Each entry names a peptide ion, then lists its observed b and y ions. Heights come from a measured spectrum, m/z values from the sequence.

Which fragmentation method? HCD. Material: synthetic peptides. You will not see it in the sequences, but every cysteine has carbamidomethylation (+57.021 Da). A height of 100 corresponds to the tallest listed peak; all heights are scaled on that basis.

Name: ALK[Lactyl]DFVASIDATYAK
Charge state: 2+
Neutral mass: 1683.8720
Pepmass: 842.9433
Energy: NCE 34
n	Ion m/z	rel. int.	Ion
1	939.478	100	y9
2	385.245	52	b3
3	1300.642	47	y12
4	1038.547	47	y10
5	868.441	46	y8
6	553.298	36	y5
7	381.213	33	y3
8	482.261	31	y4
9	1185.615	30	y11
10	668.325	28	y6
11	500.271	24	b4
12	218.150	19	y2
13	185.128	17	b2
14	781.409	15	y7
15	147.113	15	y1
16	647.340	9	b5
17	1500.758	8	y13
18	602.316	6	b11(2+)
19	746.408	3	b6
20	817.445	2	b7

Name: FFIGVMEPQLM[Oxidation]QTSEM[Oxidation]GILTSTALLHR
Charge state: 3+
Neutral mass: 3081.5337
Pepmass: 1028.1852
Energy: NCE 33
n	Ion m/z	rel. int.	Ion
1	295.144	100	b2
2	1011.595	92	y9
3	175.119	89	y1
4	898.510	80	y8
5	1130.077	61	y20(2+)
6	797.463	47	y7
7	1181.700	44	y11
8	312.178	41	y2
9	1645.858	23	y15
10	465.250	19	b4
11	824.401	18	b7
12	538.346	18	y4

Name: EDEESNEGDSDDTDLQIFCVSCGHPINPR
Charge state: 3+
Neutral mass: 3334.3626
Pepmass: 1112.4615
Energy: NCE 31
n	Ion m/z	rel. int.	Ion
1	596.352	100	y5
2	1252.052	54	y22(2+)
3	722.335	47	y12(2+)
4	272.172	43	y2
5	1166.028	36	y20(2+)
6	374.119	30	b3
7	1443.662	29	y12
8	1037.495	28	y9
9	648.800	27	y11(2+)
10	386.215	27	y3
11	503.162	24	b4
12	519.251	24	y9(2+)
13	245.077	24	b2
14	1223.542	22	y21(2+)
15	833.280	21	b7
16	1122.512	21	y19(2+)
17	175.119	20	y1
18	568.785	20	y10(2+)
19	1373.595	19	y24(2+)
20	1417.111	19	y25(2+)
21	899.448	16	y15(2+)
22	778.877	14	y13(2+)
23	1064.999	14	y18(2+)
24	1007.485	12	y17(2+)
25	1316.574	11	y23(2+)
26	950.463	10	y8
27	956.961	10	y16(2+)
28	1136.563	9	y10
29	733.410	9	y6
30	790.432	8	y7
31	704.237	8	b6
32	1296.594	7	y11
33	1556.746	6	y13
34	367.209	6	y6(2+)
35	1005.328	5	b9
36	475.735	5	y8(2+)
37	842.906	5	y14(2+)
38	499.299	4	y4
39	395.720	3	y7(2+)
40	1538.489	3	b14
41	1684.805	1	y14
42	1207.387	1	b11
43	1092.360	1	b10
44	1797.889	1	y15
45	1370.516	1	b24(2+)
46	1779.631	1	b16
47	1892.715	1	b17

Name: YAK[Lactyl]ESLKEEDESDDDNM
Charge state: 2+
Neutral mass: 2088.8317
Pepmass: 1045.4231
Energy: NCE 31
n	Ion m/z	rel. int.	Ion
1	435.224	100	b3
2	564.266	56	b4
3	633.298	34	b10(2+)
4	1150.563	29	b9
5	150.058	29	y1
6	1265.590	26	b10
7	235.108	25	b2
8	651.298	21	b5
9	696.214	19	y6
10	1394.632	19	b11
11	1021.520	17	b8
12	856.363	17	b14(2+)
13	1526.580	11	y13
14	892.477	9	b7
15	494.155	9	y4
16	264.101	7	y2
17	764.383	7	b6
18	379.128	7	y3
19	609.182	5	y5
20	1481.664	4	b12
21	913.876	2	b15(2+)

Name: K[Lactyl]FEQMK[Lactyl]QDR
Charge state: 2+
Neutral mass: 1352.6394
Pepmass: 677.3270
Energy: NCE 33
n	Ion m/z	rel. int.	Ion
1	1006.462	100	y7
2	1153.531	43	y8
3	877.420	39	y6
4	749.361	33	y5
5	175.119	28	y1
6	618.321	26	y4
7	348.192	26	b2
8	477.234	21	b3
9	418.204	17	y3
10	290.146	10	y2
11	605.293	4	b4
12	736.333	2	b5

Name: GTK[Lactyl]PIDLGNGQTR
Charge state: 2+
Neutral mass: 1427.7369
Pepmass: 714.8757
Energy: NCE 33
n	Ion m/z	rel. int.	Ion
1	1070.559	100	y10
2	860.422	23	y8
3	745.395	20	y7
4	632.311	16	y6
5	535.783	9	y10(2+)
6	973.506	8	y9
7	635.841	7	y11(2+)
8	359.193	7	b3
9	175.119	3	y1
10	461.247	2	y4
11	575.290	2	y5
12	1270.675	1	y11
13	456.245	1	b4
14	276.167	1	y2
15	684.356	1	b6
16	159.076	1	b2
17	404.225	1	y3
18	487.257	1	y9(2+)

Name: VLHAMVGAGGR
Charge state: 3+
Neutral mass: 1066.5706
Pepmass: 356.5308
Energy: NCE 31
n	Ion m/z	rel. int.	Ion
1	175.119	100	y1
2	417.220	73	y5
3	289.162	56	y3
4	421.256	28	b4
5	552.296	24	b5
6	360.199	22	y4
7	232.140	17	y2
8	651.365	9	b6
9	350.219	8	b3
10	213.160	7	b2
11	516.289	7	y6
12	145.085	6	y3(2+)
13	180.603	6	y4(2+)
14	708.386	4	b7
15	718.366	3	y8
16	428.216	3	y9(2+)
17	276.652	3	b5(2+)
18	258.648	1	y6(2+)
19	647.329	1	y7

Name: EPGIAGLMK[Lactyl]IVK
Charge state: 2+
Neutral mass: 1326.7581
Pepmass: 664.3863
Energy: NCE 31
n	Ion m/z	rel. int.	Ion
1	931.565	100	y8
2	860.527	76	y7
3	147.113	34	y1
4	690.422	29	y5
5	559.381	29	y4
6	1101.670	29	y10
7	599.865	14	y11(2+)
8	359.265	11	y3
9	246.181	11	y2
10	803.506	9	y6
11	227.103	6	b2
12	284.124	5	b3
13	1044.649	5	y9
14	402.257	4	y6(2+)
15	1198.723	4	y11
16	468.245	3	b5
17	485.257	3	b9(2+)
18	638.351	3	b7
19	541.799	2	b10(2+)
20	769.391	2	b8
21	1082.591	2	b10

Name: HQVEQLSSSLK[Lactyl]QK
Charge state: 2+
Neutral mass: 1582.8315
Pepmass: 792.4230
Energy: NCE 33
n	Ion m/z	rel. int.	Ion
1	266.125	100	b2
2	1318.721	70	y11
3	849.468	39	y7
4	475.287	38	y3
5	1219.653	28	y10
6	365.193	24	b3
7	275.171	24	y2
8	735.378	22	b6
9	622.294	21	b5
10	1309.675	16	b11
11	1090.610	15	y9
12	1446.780	13	y12
13	147.113	13	y1
14	962.552	12	y8
15	675.404	11	y5
16	494.236	10	b4
17	762.436	9	y6
18	1109.559	9	b10
19	588.372	9	y4

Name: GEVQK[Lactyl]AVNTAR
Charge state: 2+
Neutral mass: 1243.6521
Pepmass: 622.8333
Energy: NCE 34
n	Ion m/z	rel. int.	Ion
1	631.352	100	y6
2	831.468	86	y7
3	959.527	53	y8
4	560.315	40	y5
5	461.247	37	y4
6	187.071	34	b2
7	175.119	20	y1
8	286.140	15	b3
9	1058.595	13	y9
10	347.204	8	y3
11	614.314	8	b5
12	246.156	6	y2
13	414.198	4	b4
14	480.267	4	y8(2+)
15	529.801	2	y9(2+)
16	685.352	2	b6
17	416.238	2	y7(2+)

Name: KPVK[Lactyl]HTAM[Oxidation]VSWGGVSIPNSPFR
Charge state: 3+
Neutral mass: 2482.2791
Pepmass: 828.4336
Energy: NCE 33
n	Ion m/z	rel. int.	Ion
1	717.368	100	y6
2	1130.595	64	y11
3	917.484	63	y8
4	491.263	34	b8(2+)
5	1073.574	33	y10
6	1316.675	24	y12
7	1403.707	17	y13
8	584.313	16	b10(2+)
9	175.119	13	y1
10	734.374	13	b13(2+)
11	830.452	12	y7
12	359.188	12	y6(2+)
13	1016.552	11	y9
14	1167.619	10	b10
15	540.797	10	b9(2+)
16	417.745	10	b7(2+)
17	1080.587	8	b9
18	834.483	8	b7
19	419.240	8	y3
20	705.864	8	b12(2+)
21	981.519	7	b8
22	662.398	6	b5
23	620.315	6	y5
24	506.272	5	y4
25	525.340	5	b4
26	783.909	5	b14(2+)
27	827.424	4	b15(2+)
28	325.223	3	b3
29	677.353	3	b11(2+)
30	763.446	3	b6
31	415.730	3	y7(2+)
32	382.227	2	b6(2+)
33	226.155	2	b2

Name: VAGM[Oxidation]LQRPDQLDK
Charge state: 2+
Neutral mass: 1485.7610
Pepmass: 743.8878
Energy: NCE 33
n	Ion m/z	rel. int.	Ion
1	262.140	100	y2
2	147.113	75	y1
3	694.354	44	y12(2+)
4	715.362	42	y6
5	228.134	39	b3
6	984.493	37	b9
7	171.113	36	b2
8	1112.606	35	y9
9	658.835	33	y11(2+)
10	999.522	28	y8
11	503.282	27	y4
12	375.224	26	y3
13	871.463	24	y7
14	1340.663	22	b12
15	375.170	22	b4
16	772.413	18	b7
17	1225.636	18	b11
18	630.324	8	y10(2+)
19	1316.663	8	y11
20	618.309	7	y5
21	556.779	7	b10(2+)